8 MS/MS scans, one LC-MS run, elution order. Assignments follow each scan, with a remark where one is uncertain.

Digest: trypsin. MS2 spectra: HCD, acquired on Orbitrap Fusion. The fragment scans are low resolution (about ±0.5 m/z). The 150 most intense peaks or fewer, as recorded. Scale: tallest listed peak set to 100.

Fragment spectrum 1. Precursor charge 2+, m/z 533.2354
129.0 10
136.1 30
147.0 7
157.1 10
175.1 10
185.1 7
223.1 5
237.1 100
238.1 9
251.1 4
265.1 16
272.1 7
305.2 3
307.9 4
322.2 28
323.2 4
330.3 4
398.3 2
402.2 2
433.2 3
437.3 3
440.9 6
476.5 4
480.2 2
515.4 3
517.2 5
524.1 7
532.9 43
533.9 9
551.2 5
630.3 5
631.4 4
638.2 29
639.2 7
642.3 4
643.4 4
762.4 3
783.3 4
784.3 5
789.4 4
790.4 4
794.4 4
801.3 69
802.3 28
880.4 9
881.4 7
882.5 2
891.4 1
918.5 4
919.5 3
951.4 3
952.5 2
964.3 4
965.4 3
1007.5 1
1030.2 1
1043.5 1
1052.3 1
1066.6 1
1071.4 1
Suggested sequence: TYYSNDFR
Estimated confidence: very high
Calculated monoisotopic mass: 1064.4563 Da; Bond coverage: 7 of 7; Peptide ends: one end was not made by the enzyme
What each peak is: 237.1: a2+; 801.3: y6+; 136.1: imm. Y; 638.2: y5+; 322.2: y2+; 802.3: y6+ M+1; 265.1: b2+; 175.1: y1+; 157.1: y1-H2O+; 639.2: y5+ M+1; 551.2: y4+; 784.3: y6-NH3+; 783.3: y6-H2O+; 964.3: y7+; 437.3: y3+; 305.2: y2-NH3+; 965.4: y7+ M+1

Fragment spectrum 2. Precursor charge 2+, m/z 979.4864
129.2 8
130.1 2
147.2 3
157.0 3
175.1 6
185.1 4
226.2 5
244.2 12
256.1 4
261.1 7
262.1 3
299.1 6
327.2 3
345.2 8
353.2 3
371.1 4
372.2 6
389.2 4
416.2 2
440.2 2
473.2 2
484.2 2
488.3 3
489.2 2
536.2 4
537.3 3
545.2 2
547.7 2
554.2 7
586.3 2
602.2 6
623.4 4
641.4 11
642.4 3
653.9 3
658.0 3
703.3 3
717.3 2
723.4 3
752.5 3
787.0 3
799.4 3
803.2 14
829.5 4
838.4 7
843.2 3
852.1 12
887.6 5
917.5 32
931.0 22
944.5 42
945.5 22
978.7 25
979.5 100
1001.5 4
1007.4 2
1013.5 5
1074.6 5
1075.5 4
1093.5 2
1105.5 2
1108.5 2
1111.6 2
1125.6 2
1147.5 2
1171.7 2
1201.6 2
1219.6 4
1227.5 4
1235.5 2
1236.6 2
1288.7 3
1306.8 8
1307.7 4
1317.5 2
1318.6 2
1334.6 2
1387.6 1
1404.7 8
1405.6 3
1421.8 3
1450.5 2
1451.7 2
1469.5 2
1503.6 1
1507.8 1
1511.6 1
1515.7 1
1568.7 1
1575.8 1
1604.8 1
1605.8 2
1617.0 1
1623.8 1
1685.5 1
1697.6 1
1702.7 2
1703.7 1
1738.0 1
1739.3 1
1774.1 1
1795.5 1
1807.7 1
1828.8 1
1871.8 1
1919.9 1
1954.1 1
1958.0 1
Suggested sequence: SPAPSNPTLS[Phospho]PSTPAKTPK
Estimated confidence: moderate
Lower-ranked matches: SPAPSNPTLSPST[Phospho]PAKTPK [very low]; SPAPSNPTLSPS[Phospho]TPAKTPK [very low]
The site of the modification is ambiguous.
What each peak is for the first candidate: 803.2: y16-H3PO4++ or y15++; 244.2: y2+; 852.1: y16++; 641.4: y6+; 1404.7: y13+; 345.2: y3+; 1306.8: y13-H3PO4+; 838.4: y17-H3PO4++; 554.2: b6+; 226.2: y2-H2O+; 887.6: y17++; 1219.6: b13-H3PO4+; 256.1: b3+; 185.1: b2+; 536.2: b6-H2O+; 829.5: y8+; 1405.6: y13+ M+1; 642.4: y6+ M+1; 653.9: y13-H3PO4++; 147.2: y1+; 353.2: b4+; 327.2: y3-H2O+; 157.0: a2+; 1093.5: y10+; 1108.5: y11-H3PO4+; 1317.5: b13+; 473.2: y4+; 1605.8: y15+; 440.2: b5+; 1318.6: b13+ M+1; 1702.7: y16+; 1604.8: y16-H3PO4+; 1507.8: y15-H3PO4+; 1515.7: b16-H3PO4+; 1703.7: y16+ M+1

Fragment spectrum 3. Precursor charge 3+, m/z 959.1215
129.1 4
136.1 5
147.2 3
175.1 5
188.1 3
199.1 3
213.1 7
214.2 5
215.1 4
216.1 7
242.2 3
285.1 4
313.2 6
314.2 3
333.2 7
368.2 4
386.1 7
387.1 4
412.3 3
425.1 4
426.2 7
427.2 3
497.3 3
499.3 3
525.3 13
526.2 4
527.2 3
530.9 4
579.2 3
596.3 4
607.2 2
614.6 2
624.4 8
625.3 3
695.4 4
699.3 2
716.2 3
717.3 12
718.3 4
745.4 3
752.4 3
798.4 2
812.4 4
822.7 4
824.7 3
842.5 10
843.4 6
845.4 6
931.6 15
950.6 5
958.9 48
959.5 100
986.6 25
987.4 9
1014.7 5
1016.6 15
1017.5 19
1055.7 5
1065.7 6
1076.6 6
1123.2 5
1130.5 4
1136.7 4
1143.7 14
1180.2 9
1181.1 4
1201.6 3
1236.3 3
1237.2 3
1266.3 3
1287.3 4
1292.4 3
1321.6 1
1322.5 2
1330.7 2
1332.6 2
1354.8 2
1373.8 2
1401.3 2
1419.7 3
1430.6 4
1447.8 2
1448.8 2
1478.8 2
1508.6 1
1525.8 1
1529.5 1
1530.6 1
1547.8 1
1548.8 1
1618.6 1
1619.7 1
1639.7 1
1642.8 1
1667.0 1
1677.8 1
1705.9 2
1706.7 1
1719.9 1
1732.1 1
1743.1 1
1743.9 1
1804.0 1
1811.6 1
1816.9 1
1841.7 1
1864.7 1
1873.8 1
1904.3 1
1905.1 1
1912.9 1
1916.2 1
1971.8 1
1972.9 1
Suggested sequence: NTSTINN[Deamidated]GTPQQAQSMAATIKPGDDWK
Estimated confidence: moderate
Lower-ranked matches: NTSTINNGTPQ[Deamidated]QAQSMAATIKPGDDWK [very low]; NTSTINNGTPQQ[Deamidated]AQSMAATIKPGDDWK [very low]
The site of the modification is ambiguous.
What each peak is for the first candidate: 986.6: y18++; 717.3: y6+; 1180.2: y22++; 216.1: b2+; 333.2: y2+; 386.1: b4-H2O+; 1065.7: y20++; 845.4: y7+; 950.6: b19-H2O++; 1123.2: y21++; 718.3: y6+ M+1; 129.1: y1-H2O+; 1130.5: y10+; 285.1: b3-H2O+; 1287.3: y24++; 499.3: b5-H2O+; 199.1: b2-NH3+; 147.2: y1+; 1201.6: y11+; 188.1: a2+; 1419.7: y13+; 699.3: y6-H2O+; 1332.6: y12+; 1330.7: y25++; 1321.6: y25-H2O++; 1618.6: y15+; 1619.7: y15+ M+1; 1525.8: b15-H2O+; 1547.8: y14+

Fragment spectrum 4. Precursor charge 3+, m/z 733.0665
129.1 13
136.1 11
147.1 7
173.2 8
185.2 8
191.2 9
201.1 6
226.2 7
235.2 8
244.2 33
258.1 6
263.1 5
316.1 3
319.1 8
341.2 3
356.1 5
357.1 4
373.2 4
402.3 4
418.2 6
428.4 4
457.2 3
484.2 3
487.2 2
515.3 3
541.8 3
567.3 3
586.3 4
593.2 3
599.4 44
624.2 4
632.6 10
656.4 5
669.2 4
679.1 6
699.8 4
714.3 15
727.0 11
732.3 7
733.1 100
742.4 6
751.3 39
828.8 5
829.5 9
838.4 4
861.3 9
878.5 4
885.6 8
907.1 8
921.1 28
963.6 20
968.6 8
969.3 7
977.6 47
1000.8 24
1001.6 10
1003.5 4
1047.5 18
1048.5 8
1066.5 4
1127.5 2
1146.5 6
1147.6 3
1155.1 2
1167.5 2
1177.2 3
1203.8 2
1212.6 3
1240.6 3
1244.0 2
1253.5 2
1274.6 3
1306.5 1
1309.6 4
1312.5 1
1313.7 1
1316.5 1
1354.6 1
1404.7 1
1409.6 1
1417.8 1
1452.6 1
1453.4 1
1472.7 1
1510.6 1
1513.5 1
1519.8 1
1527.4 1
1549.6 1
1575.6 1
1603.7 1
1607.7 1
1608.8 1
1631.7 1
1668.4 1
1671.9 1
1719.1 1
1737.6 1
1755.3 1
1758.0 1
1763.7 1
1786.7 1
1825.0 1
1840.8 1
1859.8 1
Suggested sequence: SILERDVRINSN[Deamidated]EELALPK
Estimated confidence: low
Lower-ranked matches: SILERDVRIN[Deamidated]SNEELALPK [low]
The site of the modification is ambiguous.
What each peak is for the first candidate: 977.6: b17++; 599.4: b5+; 244.2: y2+; 921.1: b16++; 714.3: b6+; 129.1: y1-H2O+; 968.6: b17-H2O++; 885.6: b15++; 173.2: a2+; 226.2: y2-H2O+; 147.1: y1+; 201.1: b2+; 742.4: y13++; 828.8: b14++; 699.8: b12++; 428.4: y4+; 541.8: b9++

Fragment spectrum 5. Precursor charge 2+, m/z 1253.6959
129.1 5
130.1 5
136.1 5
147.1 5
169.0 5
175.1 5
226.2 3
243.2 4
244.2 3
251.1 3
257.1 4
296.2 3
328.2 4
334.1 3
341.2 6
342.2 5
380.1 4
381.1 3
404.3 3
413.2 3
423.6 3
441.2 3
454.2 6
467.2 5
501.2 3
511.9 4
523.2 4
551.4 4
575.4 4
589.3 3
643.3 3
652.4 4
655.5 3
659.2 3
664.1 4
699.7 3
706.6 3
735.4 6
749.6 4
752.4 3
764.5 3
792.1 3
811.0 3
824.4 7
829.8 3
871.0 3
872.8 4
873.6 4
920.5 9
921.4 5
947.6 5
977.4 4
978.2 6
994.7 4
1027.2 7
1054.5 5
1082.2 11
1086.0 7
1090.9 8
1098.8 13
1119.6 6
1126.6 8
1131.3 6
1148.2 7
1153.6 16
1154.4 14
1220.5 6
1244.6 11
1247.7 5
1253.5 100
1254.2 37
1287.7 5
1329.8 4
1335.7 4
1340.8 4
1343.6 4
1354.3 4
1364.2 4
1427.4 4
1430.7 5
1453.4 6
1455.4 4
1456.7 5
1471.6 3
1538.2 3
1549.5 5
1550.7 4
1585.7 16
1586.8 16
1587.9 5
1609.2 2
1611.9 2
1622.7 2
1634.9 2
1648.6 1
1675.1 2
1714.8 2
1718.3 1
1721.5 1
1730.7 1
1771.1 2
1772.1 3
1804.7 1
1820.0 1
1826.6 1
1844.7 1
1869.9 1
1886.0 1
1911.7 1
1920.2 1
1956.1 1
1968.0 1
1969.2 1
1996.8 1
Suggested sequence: LPDQPLAGKPVLIQTSSMGVIGGAR picked at isotope +1
Estimated confidence: high
Calculated monoisotopic mass: 2504.3785 Da; Bond coverage: 8 of 24
What each peak is: 1585.7: y16+; 1586.8: y16+ M+1; 920.5: b9+; 1090.9: y22++; 1148.2: y23++; 454.2: b4+; 978.2: y20++; 735.4: b7+; 175.1: y1+; 523.2: a5+; 664.1: b6+; 551.4: b5+; 1771.1: y18+

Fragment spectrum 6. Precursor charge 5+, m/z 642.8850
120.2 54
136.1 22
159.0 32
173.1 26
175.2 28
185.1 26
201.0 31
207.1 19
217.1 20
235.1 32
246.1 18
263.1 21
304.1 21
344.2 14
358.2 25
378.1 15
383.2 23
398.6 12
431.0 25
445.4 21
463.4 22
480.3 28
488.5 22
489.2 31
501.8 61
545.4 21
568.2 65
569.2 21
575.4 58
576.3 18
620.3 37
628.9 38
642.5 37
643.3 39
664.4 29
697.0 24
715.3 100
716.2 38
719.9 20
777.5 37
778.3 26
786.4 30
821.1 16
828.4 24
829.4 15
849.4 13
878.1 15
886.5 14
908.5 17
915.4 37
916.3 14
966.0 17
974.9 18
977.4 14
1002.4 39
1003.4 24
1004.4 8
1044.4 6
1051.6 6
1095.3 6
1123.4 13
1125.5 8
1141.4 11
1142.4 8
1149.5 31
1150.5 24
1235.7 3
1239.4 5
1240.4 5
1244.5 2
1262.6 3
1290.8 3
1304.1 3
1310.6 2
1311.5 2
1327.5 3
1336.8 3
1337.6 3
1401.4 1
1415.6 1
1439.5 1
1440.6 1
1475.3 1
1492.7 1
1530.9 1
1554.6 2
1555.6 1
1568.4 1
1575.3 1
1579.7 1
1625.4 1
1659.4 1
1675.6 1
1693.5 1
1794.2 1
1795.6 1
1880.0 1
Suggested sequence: QFHHGDGQ[Deamidated]SFNAEDFDDIFSSIFGQHAR
Estimated confidence: low
Lower-ranked matches: QFHHGDGQSFN[Deamidated]AEDFDDIFSSIFGQHAR [very low]
The site of the modification is ambiguous.
What each peak is for the first candidate: 715.3: y6+; 568.2: y5+; 501.8: y9++; 575.4: y10++; 120.2: imm. F; 1002.4: y9+; 716.2: y6+ M+1; 628.9: b11++ or y16+++; 777.5: b14-H2O++; 915.4: y8+; 1149.5: y10+; 786.4: b14++; 664.4: b12++; 175.2: y1+; 358.2: y6++; 1150.5: y10+ M+1; 1003.4: y9+ M+1; 828.4: y7+; 383.2: y3+; 569.2: y5+ M+1; 304.1: b5++; 207.1: b3++; 246.1: y2+; 974.9: b17++; 908.5: b16-H2O++; 966.0: b17-H2O++; 878.1: y15++; 829.4: y7+ M+1; 916.3: y8+ M+1; 977.4: b9-H2O+; 1125.5: b10-NH3+; 1327.5: b12+; 1262.6: y11+; 1554.6: b14-NH3+; 1492.7: y13+; 1555.6: b14-NH3+ M+1

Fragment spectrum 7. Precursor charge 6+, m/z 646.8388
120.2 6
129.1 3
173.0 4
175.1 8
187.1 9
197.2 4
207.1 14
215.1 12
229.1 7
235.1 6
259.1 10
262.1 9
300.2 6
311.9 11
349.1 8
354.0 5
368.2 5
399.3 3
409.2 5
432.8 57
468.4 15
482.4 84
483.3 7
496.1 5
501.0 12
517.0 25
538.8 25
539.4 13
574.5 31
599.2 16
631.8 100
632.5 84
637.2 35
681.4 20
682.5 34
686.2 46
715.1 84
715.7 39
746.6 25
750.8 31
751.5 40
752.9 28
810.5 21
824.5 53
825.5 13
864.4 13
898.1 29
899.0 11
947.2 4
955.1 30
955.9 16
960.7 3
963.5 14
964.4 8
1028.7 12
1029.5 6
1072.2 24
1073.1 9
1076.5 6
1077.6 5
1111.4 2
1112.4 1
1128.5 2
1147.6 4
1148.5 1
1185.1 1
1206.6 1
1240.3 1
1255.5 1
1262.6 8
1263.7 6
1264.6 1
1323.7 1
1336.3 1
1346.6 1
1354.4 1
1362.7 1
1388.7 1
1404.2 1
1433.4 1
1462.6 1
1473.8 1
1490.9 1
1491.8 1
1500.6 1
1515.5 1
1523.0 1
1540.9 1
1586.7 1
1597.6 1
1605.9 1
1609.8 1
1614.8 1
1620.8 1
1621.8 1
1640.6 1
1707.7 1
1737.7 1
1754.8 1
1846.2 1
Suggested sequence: SGLRHAIEVLADVEEISFNFFHSEDVVRHPVVAR picked at isotope +1
Estimated confidence: high
Calculated monoisotopic mass: 3873.9915 Da; Bond coverage: 18 of 33
What each peak is: 631.8: b12++; 482.4: b9++; 715.1: y18+++; 432.8: b8++; 824.5: y14++; 686.2: y17+++; 682.5: y12++; 750.8: y13++; 574.5: b11++ or y10++; 955.1: y16++; 898.1: y15++; 752.9: y19+++; 517.0: y9++; 538.8: b10++; 1072.2: y18++; 810.5: b15++; 681.4: b13++; 963.5: b9+; 864.4: b8+; 1028.7: y17++; 311.9: b6++; 175.1: y1+; 1262.6: b12+; 964.4: b9+ M+1; 229.1: y2-NH3+; 120.2: imm. F; 1076.5: b10+; 1263.7: b12+ M+1; 1077.6: b10+ M+1; 368.2: b7++; 173.0: y3++

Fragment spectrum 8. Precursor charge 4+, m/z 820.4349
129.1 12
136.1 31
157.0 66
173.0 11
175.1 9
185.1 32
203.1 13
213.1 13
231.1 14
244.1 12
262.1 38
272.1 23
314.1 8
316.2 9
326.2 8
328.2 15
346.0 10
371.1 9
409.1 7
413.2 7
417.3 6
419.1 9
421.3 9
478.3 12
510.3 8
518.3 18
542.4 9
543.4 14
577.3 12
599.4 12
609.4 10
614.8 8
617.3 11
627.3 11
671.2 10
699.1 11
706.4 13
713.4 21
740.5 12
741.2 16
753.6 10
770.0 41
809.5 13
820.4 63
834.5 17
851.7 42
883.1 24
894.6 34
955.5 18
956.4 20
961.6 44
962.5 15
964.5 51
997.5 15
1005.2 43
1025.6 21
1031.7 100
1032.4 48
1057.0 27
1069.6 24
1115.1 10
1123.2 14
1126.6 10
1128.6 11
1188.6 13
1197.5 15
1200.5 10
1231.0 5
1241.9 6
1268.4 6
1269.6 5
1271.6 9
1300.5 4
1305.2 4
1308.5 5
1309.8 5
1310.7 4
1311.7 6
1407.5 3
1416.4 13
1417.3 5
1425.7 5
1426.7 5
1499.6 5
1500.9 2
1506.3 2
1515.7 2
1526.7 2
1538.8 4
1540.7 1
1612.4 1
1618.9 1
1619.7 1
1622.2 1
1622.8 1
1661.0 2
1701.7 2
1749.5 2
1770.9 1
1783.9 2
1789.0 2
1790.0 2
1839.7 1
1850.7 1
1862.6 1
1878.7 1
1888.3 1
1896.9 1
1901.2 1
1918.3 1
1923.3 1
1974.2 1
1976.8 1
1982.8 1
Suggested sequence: AIPIRLFLTNESGYYLDISLYKEVTDSR picked at isotope +2
Estimated confidence: high
Calculated monoisotopic mass: 3275.7078 Da; Bond coverage: 15 of 27
What each peak is: 1031.7: y26+++ or b18-H2O++; 157.0: a2+ or y1-H2O+; 961.6: y16++; 1005.2: y17++; 851.7: y14++; 770.0: y13++; 262.1: y2+; 185.1: b2+; 136.1: imm. Y; 1069.6: y18++ or y27+++; 1025.6: b9+; 713.4: y12++ or y18+++; 834.5: y7+; 997.5: y8+; 1197.5: y10+; 706.4: y6+; 244.1: y2-H2O+; 599.4: y10++; 577.3: y5+; 478.3: y4+; 1126.6: y19++; 175.1: y1+; 1425.7: y12+; 1426.7: y12+ M+1; 1538.8: y13+